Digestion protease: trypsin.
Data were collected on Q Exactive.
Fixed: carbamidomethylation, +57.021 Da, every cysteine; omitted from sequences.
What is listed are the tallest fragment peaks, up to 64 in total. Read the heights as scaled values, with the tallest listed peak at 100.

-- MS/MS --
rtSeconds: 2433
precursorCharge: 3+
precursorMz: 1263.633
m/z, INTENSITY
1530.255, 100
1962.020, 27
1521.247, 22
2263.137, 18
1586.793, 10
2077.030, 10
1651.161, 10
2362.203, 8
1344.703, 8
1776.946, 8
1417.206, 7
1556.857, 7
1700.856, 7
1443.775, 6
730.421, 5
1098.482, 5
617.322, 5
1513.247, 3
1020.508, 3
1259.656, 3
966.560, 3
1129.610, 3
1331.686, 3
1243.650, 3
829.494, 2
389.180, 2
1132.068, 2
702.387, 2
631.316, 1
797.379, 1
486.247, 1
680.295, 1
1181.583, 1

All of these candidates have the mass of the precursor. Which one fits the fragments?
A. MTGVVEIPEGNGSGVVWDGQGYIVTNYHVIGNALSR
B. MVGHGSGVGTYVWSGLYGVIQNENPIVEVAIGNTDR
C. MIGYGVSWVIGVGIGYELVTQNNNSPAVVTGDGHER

A
Counting the matched b and y ions gives 22 for A, 2 for B and 0 for C.

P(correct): 99%
Ions assigned: 730.421 is y7, 829.494 is y8, 966.560 is y9, 1129.610 is y10, 1243.650 is y11, 1344.703 is y12, 1443.775 is y13, 1556.857 is y14, 1776.946 is y16, 1962.020 is y18, 2077.030 is y19, 2263.137 is y20, 1132.068 is y20^2+, 2362.203 is y21, 1181.583 is y21^2+, 1259.656 is y23^2+, 1331.686 is y25^2+, 1417.206 is y27^2+, 1700.856 is y32^2+, 389.180 is b4, 1530.255 is b29^2+, 1586.793 is b30^2+, 1521.247 is b29-18^2+